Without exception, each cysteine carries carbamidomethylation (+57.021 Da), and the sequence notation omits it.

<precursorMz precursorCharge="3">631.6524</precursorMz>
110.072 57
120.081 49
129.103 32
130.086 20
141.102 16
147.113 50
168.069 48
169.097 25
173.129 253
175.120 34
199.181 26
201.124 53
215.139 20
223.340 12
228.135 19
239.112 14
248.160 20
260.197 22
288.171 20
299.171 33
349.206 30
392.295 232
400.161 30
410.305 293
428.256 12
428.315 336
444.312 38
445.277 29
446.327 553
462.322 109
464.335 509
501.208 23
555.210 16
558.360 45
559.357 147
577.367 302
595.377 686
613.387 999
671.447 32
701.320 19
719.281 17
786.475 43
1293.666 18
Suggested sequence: SLDFHTMSSTDLLNALK, 90%
Molecular formula: C82H133N21O28S
Error: +0.2 ppm
Species: Homo sapiens
Peaks accounted for:
147.113: y1
260.197: y2
445.277: y4
558.360: y5
671.447: y6
786.475: y7
1293.666: y12
201.124: b2
701.320: b6
129.103: y1-H2O
130.086: y1-NH3
428.256: y4-NH3
173.129: a2
110.072: immonium H
120.081: immonium F

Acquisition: The sample derives from Homo sapiens. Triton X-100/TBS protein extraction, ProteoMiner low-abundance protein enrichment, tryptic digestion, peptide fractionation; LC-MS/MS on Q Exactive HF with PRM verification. Conditions of this sample: material: liver tissue; method: LC-MS/MS, Q Exactive HF. Dissociation method: HCD.